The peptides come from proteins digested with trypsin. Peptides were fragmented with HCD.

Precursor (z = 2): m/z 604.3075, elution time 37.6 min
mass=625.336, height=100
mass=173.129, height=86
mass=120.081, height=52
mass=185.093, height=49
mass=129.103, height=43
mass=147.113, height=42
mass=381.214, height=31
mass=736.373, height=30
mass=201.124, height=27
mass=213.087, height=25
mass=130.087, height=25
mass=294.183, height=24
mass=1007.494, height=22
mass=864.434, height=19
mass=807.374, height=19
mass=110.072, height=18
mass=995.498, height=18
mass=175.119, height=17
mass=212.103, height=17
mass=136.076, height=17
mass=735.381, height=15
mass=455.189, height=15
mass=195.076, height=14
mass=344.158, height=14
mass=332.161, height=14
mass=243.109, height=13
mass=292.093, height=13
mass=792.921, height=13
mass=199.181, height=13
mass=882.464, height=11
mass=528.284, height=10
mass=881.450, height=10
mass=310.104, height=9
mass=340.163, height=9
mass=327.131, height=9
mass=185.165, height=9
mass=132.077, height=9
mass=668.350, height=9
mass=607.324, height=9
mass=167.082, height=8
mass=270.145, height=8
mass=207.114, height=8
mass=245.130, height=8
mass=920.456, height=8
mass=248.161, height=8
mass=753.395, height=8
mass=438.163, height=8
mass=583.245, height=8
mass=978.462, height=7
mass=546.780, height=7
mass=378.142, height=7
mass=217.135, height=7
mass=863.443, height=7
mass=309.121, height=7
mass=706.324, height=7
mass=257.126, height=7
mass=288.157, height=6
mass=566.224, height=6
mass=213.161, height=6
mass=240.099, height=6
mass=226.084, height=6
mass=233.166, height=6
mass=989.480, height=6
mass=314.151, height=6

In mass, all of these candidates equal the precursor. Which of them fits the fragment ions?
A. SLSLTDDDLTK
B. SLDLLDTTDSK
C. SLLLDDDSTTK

A, namely SLSLTDDDLTK. In terms of matched b and y ions, the counts are 8 for A, 3 for B and 4 for C.

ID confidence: confident
Explained peaks:
129.103 → y1-H2O
130.087 → y1-NH3
147.113 → y1
173.129 → a2
201.124 → b2
248.161 → y2
270.145 → b3-H2O
288.157 → b3
706.324 → y6
807.374 → y7
920.456 → y8
989.480 → y9-H2O
1007.494 → y9